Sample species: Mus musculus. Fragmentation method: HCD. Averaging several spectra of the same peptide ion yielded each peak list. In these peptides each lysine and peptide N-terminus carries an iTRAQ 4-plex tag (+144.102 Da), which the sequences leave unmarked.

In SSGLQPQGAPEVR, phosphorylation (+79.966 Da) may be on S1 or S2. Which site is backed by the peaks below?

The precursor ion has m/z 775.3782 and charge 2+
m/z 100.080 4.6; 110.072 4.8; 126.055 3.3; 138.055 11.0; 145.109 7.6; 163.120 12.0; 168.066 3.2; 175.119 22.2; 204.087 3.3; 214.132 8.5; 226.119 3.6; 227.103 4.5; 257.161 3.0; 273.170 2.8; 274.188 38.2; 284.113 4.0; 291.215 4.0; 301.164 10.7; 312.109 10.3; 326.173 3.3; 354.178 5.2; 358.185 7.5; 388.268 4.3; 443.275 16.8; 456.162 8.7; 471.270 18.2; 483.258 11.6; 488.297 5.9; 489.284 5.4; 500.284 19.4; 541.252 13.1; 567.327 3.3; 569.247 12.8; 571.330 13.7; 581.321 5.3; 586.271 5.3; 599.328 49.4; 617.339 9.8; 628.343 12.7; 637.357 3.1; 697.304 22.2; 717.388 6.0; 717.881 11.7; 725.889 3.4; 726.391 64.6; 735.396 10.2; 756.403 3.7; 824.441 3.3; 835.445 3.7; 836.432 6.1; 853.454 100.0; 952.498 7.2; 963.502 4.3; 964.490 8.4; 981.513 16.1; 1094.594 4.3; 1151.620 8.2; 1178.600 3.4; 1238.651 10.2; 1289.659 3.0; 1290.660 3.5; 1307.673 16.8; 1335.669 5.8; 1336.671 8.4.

The modified residue is S1: S[Phospho]SGLQPQGAPEVR. S1 accounts for b1 at 312.109 and y12 at 1238.651, which S2 cannot do.

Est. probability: 98%
Assignments: 853.454 is y8, 726.391 is precursor-H3PO4^2, 599.328 is b5-H3PO4, 274.188 is y2, 175.119 is y1, 697.304 is b5, 500.284 is y4, 471.270 is b4-H3PO4, 981.513 is y9, 541.252 is a4, 569.247 is b4, 628.343 is y6, 483.258 is y4-NH3, 301.164 is b2-H3PO4, 312.109 is b1, 1238.651 is y12, 456.162 is b3, 964.490 is y9-NH3, 1151.620 is y11, 145.109 is cleaved tag, 358.185 is b3-H3PO4, 952.498 is b9-H3PO4, 836.432 is y8-NH3, 354.178 is internal-QPQ, 227.103 is internal-PE, 963.502 is y9-H2O, 1094.594 is y10, 284.113 is a1, 835.445 is y8-H2O, 756.403 is y7, 226.119 is internal-QP, 1178.600 is b11-H3PO4, 326.173 is internal-PEV, 824.441 is b7-H3PO4, 257.161 is y2-NH3